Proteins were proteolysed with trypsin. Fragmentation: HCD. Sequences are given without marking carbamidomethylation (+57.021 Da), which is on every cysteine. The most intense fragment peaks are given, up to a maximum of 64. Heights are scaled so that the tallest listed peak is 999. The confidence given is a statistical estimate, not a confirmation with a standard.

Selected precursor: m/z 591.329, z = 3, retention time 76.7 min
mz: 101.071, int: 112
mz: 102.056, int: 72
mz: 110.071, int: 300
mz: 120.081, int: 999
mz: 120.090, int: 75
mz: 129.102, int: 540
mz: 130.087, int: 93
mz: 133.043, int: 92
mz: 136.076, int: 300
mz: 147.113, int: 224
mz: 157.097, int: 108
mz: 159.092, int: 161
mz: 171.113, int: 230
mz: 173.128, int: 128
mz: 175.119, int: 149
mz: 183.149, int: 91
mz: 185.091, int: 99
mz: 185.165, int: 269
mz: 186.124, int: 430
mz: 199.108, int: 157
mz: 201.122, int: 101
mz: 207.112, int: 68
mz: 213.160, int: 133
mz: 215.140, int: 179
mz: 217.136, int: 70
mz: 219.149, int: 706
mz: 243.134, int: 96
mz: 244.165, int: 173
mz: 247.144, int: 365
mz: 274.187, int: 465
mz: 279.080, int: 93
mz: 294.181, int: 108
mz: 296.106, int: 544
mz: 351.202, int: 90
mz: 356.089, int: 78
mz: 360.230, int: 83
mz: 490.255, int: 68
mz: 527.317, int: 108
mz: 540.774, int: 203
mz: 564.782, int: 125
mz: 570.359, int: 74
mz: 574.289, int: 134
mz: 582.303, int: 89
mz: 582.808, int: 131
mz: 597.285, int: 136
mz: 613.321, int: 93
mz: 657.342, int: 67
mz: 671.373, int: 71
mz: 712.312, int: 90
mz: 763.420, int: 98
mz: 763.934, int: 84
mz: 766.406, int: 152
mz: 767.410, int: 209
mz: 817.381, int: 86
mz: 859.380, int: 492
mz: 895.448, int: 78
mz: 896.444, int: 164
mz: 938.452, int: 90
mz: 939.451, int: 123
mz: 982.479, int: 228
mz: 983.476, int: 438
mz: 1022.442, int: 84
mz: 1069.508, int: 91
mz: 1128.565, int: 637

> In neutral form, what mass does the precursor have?
1770.965 Da; that is (m/z − 1.00728) times 3.

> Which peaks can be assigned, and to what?
E immonium 102.056 | F immonium 120.081 | y_1 175.119 | a_2 219.149 | b_2 247.144 | y_2 274.187 | b_3 360.230 | y_10 2+ 564.782 | y_5 574.289 | y_12 2+ 657.342 | y_14 2+ 763.420 | y_7 817.381 | y_10 1128.565

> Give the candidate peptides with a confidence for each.
FVLVGKPTLNENADVR (high)